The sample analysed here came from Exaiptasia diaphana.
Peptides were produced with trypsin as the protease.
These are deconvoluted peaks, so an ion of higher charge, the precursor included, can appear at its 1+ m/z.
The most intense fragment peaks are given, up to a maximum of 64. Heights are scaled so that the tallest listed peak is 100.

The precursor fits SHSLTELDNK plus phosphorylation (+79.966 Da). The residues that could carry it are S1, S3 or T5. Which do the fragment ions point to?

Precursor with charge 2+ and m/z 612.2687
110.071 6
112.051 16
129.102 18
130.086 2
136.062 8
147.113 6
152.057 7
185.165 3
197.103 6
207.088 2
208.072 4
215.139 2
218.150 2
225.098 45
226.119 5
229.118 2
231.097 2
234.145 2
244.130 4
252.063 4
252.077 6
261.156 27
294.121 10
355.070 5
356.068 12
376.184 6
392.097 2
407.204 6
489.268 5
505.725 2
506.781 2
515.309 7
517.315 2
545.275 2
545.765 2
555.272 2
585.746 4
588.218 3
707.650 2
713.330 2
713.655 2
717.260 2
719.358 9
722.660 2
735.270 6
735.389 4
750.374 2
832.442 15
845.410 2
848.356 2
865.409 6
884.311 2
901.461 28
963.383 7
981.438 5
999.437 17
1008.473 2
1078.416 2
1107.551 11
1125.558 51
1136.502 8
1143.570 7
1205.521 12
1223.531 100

The modification sits at S3, so the peptide is SHS(ph)LTELDNK. For b2 at 225.098, y8 at 999.437 and y9 at 1136.502, S3 gives a match and placement on S1 gives none. Ion evidence (b3 at 392.097, y6 at 719.358 and y7 at 832.442) fits S3, not T5.

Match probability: 99%
Fragment matches:
110.071,immonium H
129.102,y1-H2O
130.086,y1-NH3
147.113,y1
197.103,a2
207.088,b2-H2O
215.139,int LT
225.098,b2
229.118,int LD
231.097,int TE
244.130,y2-NH3
261.156,y2
294.121,b3-H3PO4
376.184,y3
392.097,b3
407.204,b4-H3PO4
489.268,y4
588.218,b5-H2O
717.260,b6-H2O
719.358,y6
735.270,b6
750.374,b7-H3PO4
832.442,y7
848.356,b7
865.409,b8-H3PO4
901.461,y8-H3PO4
963.383,b8
981.438,y8-H2O
999.437,y8
1136.502,y9
1223.531,prec